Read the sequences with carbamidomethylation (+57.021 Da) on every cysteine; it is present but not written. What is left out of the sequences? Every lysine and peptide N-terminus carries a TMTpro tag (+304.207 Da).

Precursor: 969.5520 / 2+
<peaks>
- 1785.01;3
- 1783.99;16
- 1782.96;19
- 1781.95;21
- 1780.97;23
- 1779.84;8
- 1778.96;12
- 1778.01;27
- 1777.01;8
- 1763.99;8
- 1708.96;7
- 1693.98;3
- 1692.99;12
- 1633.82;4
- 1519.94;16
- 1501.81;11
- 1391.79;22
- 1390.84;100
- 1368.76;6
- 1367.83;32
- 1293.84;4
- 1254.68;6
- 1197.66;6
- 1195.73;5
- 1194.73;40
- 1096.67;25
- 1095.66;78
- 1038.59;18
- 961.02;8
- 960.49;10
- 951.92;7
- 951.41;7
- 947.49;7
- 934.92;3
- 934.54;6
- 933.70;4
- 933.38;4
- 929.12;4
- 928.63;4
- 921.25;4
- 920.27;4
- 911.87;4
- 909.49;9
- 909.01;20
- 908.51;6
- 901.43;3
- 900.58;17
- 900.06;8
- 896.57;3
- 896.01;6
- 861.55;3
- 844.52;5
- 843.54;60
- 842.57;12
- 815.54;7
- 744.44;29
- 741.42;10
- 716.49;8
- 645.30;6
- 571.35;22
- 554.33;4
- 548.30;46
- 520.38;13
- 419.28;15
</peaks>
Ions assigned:
571.35 y5
741.42 y7 +GL
842.57 y8 +T
1038.59 y10 +PV
1095.66 y11 +G
1194.73 y12 +V
1293.84 y13 +V
1390.84 y14 +P
1519.94 y15 +E
419.28 b1 +N
548.30 b2 +E
645.30 b3 +P
744.44 b4 +V
843.54 b5 +V
900.58 b6 +G
1197.66 b9 +PVT
1254.68 b10 +G
1367.83 b11 +L
1692.99 b14 +PVE
1763.99 b15 +A
554.33 y5-NH3
1501.81 y15-H2O
520.38 a2
716.49 a4
815.54 a5
960.49 p-H2O²⁺
844.52 b5 M+1
901.43 b6 M+1
1195.73 y12 M+1
1368.76 b11 M+1
1391.79 y14 M+1
1693.98 b14 M+1
Possible sequences:
#1 NEPVVGPVTGLPVEAR, near certain
Elemental formula: C80[13C]7H145N21[15N]2O26; Theoretical neutral mass: 1937.0907 Da; Explained intensity: 69%; Observed mass: 1937.089 Da; Order not fixed by the main ion series: P7-V8, P12-E14

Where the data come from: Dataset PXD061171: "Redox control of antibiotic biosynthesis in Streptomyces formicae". Organism: Streptomyces formicae. Conditions of this sample: material: whole-cell biomass; medium: SFM agar; time: 5 days growth. Protease used: trypsin. Tandem mass spectra were obtained on Orbitrap Eclipse by means of CID fragmentation. MS2 resolution: low (0.5 m/z tolerance).